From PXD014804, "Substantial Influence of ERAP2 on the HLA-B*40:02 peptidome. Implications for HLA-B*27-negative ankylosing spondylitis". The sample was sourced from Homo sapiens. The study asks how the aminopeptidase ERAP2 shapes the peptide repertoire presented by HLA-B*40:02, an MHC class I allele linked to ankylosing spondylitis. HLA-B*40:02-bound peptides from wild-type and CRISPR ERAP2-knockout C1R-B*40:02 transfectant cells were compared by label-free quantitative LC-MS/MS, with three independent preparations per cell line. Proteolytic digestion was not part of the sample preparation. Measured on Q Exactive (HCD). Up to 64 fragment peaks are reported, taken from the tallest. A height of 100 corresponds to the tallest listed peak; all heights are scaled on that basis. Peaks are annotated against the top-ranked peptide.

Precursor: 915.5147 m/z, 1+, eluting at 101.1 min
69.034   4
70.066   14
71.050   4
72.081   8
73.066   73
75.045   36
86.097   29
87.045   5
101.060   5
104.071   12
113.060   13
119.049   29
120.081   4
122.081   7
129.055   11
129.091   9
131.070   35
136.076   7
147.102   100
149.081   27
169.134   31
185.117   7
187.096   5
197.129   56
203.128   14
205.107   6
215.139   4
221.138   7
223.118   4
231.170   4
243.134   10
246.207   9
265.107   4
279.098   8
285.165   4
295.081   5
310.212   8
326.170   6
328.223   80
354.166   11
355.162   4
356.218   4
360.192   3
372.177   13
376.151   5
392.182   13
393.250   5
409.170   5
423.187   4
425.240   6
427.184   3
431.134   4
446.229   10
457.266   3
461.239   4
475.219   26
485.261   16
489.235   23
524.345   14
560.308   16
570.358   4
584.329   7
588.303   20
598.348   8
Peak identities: 231.170 is y2 | 328.223 is y3 | 524.345 is y5 | 279.098 is b2 | 392.182 is b3 | 489.235 is b4 | 588.303 is b5 | 310.212 is y3-H2O | 461.239 is a4 | 560.308 is a5 | 326.170 is internal DLP | 393.250 is internal PVPV | 425.240 is internal DLPV | 70.066 is P immonium | 72.081 is V immonium | 86.097 is L/I immonium | 136.076 is Y immonium
Top candidate: YDLPVPVI
How sure: 90%
Mods: none
Mass error: -4.3 ppm
Intensity explained: 28%
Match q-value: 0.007
Protein: Dihydroxyacetone phosphate acyltransferase (GNPAT, O15228)
Protein positions: 178-185
Neutral mass: 914.507 Da
Order not shown by the fragments: Y1-D2, V7-I8